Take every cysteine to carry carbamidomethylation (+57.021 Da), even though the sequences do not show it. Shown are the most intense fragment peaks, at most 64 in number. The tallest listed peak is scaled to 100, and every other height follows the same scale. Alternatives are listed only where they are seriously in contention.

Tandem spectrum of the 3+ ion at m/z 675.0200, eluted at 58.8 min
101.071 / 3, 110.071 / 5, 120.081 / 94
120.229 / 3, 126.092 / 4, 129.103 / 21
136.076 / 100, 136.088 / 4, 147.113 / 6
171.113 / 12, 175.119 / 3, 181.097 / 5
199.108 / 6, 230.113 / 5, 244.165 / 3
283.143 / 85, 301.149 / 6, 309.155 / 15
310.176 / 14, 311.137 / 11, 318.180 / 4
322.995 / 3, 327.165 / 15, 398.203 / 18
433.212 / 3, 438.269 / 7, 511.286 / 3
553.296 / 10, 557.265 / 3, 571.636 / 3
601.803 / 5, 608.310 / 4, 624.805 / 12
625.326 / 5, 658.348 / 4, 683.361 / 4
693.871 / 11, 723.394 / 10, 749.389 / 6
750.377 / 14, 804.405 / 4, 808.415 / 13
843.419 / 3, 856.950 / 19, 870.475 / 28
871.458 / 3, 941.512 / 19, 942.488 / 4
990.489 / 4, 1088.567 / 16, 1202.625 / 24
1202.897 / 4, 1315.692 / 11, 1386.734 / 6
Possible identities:
1. YFPTQALNFAFK[Acetyl]DKYK, probability 0.90
Molecular formula: C99H139N21O25 | Theoretical neutral mass: 2022.0251 Da | Precursor error: +6.5 ppm | Explained intensity: 89% | Backbone bonds with an ion: 13 of 15 | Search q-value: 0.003 | Residues whose order the peaks leave open: Y1-F2, T4-Q5
Peak annotations:
101.07 Q immonium
120.08 F immonium
126.09 K(ac)-NH3 immonium
129.10 y1-H2O
136.08 Y immonium
147.11 y1
171.11 internal-PT-CO
181.10 internal-PT-H2O
199.11 internal-PT
230.11 internal-TQ
283.14 a2
301.15 internal-TQA
309.16 internal-PTQ-H2O
310.18 y2
311.14 b2
318.18 internal-FK[Acetyl]
327.17 internal-PTQ
398.20 internal-PTQA
438.27 y3
511.29 internal-PTQAL
553.30 y4
571.64 y14^3
601.80 y9^2
625.33 internal-PTQALN
658.35 y10^2
693.87 y11^2
723.39 y5
749.39 y12-NH3^2
804.41 b7-NH3
808.42 y13^2
856.95 y14^2
870.48 y6
941.51 y7
1088.57 y8
1202.63 y9
1315.69 y10
1386.73 y11

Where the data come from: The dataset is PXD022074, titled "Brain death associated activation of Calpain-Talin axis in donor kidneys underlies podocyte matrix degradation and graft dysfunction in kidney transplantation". This sample is of Homo sapiens origin. Conditions of this sample: run type: fraction series; material: kidney cortex biopsy, pooled; fraction: gel slice 17. The digest was prepared with trypsin. Tandem mass spectra were obtained on Q Exactive HF.